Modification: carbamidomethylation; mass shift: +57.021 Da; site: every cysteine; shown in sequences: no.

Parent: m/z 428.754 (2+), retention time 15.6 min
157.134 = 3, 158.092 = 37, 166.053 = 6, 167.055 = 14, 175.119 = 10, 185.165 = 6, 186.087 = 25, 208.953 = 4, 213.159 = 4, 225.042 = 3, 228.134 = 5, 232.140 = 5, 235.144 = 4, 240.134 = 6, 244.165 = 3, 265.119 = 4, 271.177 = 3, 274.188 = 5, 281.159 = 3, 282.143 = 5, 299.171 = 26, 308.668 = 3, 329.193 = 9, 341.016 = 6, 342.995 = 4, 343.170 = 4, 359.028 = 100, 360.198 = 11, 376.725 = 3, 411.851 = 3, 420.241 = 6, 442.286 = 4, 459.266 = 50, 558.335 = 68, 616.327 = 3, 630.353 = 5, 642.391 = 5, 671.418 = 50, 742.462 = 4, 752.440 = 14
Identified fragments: {"175.12": "y1 +R", "232.14": "y2 +G", "360.20": "y3 +Q", "459.27": "y4 +V", "558.34": "y5 +V", "671.42": "y6 +L", "742.46": "y7 +A", "186.09": "b2 +NA", "299.17": "b3 +L", "343.17": "y3-NH3", "281.16": "b3-H2O", "282.14": "b3-NH3", "158.09": "a2", "271.18": "a3", "420.24": "prec-NH3²⁺", "185.17": "int LV-CO", "213.16": "int LV", "228.13": "int VQ"}
What it could be:
1) NALVVQGR [almost certain, 99%]
Molecular formula: C36H65N13O11; Calculated mass: 855.4926 Da; Share of listed intensity explained: 60%; Backbone bonds with an ion: 7 of 7; Precursor neutral mass: 855.493 Da; Residues whose order the peaks leave open: none

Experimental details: The origin of the sample is Nicotiana benthamiana. Conditions of this sample: material: leaf; treatment: biotin labelling; time: 30 min; extract: streptavidin enrichment of biotinylated proteins. Proteolysis was carried out with trypsin. The mass spectrometer used was Q Exactive, with HCD as the fragmentation method.